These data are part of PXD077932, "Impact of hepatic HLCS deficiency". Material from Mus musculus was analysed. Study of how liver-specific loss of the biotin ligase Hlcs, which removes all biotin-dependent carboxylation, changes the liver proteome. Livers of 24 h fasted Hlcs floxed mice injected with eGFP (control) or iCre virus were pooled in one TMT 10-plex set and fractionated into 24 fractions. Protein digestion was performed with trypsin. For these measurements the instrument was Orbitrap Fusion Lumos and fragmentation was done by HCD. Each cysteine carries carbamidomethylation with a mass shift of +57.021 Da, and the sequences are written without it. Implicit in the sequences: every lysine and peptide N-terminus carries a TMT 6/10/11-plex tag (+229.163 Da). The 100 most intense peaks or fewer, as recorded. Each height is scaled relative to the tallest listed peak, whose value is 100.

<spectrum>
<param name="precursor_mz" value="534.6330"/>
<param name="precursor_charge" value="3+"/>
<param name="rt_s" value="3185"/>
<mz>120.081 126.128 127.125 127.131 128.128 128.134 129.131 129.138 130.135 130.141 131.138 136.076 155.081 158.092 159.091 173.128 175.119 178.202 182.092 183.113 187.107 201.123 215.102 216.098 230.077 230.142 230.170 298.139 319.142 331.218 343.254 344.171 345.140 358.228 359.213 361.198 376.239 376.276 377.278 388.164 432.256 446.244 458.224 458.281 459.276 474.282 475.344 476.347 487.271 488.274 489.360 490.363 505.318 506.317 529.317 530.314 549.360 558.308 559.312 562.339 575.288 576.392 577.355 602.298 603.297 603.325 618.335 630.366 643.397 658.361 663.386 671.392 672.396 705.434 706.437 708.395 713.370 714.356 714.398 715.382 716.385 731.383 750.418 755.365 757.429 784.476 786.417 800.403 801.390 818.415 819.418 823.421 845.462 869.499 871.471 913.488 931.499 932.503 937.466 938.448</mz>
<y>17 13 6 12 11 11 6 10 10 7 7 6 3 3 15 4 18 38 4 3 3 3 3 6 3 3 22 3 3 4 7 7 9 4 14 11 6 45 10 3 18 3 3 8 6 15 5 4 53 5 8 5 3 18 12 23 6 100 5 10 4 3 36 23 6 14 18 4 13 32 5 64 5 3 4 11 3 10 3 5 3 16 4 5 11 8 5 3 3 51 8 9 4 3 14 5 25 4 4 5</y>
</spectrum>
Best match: EQALLSQELWR, almost certain
Modifications: only the fixed ones
Precursor mass error: -0.3 ppm
Explained intensity: 57%
Organism: Mus musculus
Neutral mass: 1600.877 Da
Explained peaks:
- 558.31: b3
- 671.39: b4
- 487.27: b2
- 818.42: y6
- 931.50: y7
- 530.31: a3
- 230.17: cleaved tag
- 175.12: y1
- 731.38: y5
- 474.28: y3
- 159.09: immonium W
- 603.33: y4
- 359.21: b1
- 126.13: reporter
- 643.40: a4
- 127.13: reporter
- 128.13: reporter
- 361.20: y2
- 128.13: reporter
- 129.14: reporter
- 130.14: reporter
- 714.36: y5-NH3
- 345.14: internal SQE
- 819.42: y6+i
- 784.48: b5
- 130.14: reporter
- 344.17: y2-NH3
- 131.14: reporter
- 216.10: internal SQ
- 129.13: reporter
- 459.28: a2
- 127.13: reporter
- 913.49: y7-H2O
- 672.40: b4+i
- 559.31: b3+i
- 488.27: b2+i
- 173.13: internal LS-CO
- 932.50: y7+i
- 331.22: a1
- 800.40: y6-H2O
- 201.12: internal LS
- 713.37: y5-H2O
- 801.39: y6-NH3
- 183.11: internal LS-H2O
- 158.09: y1-NH3
- 458.22: internal LSQE